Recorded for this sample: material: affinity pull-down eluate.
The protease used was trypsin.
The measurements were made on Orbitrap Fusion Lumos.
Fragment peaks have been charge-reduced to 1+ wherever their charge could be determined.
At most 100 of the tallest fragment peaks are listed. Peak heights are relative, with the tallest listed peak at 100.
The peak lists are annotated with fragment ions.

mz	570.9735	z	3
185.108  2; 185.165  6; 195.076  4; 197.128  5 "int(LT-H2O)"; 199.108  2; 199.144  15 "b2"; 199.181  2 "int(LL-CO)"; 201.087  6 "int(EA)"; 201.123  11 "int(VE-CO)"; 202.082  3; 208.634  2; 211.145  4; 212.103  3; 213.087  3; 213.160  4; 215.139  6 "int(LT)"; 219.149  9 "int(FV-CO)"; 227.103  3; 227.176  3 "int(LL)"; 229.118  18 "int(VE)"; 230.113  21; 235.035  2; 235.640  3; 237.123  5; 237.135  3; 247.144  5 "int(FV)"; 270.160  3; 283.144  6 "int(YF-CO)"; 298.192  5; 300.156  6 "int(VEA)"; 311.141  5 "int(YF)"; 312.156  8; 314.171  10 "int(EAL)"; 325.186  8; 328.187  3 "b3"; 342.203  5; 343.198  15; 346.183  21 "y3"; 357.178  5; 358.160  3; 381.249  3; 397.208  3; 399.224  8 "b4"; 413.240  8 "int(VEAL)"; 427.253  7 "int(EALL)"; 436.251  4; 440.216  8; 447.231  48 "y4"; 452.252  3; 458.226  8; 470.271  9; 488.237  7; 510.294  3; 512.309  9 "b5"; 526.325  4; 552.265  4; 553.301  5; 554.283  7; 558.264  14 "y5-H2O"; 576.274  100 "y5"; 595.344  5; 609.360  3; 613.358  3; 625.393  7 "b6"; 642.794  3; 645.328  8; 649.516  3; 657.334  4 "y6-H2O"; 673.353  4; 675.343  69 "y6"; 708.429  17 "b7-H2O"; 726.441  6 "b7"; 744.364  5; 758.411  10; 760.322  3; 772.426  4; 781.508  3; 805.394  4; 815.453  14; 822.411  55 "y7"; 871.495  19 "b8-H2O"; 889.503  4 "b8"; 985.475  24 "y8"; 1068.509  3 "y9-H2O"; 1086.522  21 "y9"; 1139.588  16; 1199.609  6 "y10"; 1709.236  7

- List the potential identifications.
  VVEALLTYFVETGNR
Confidence: 99%
Alternatives: n/a

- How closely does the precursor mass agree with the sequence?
  Compared with the calculated m/z (570.9736), the error amounts to -0.1 ppm.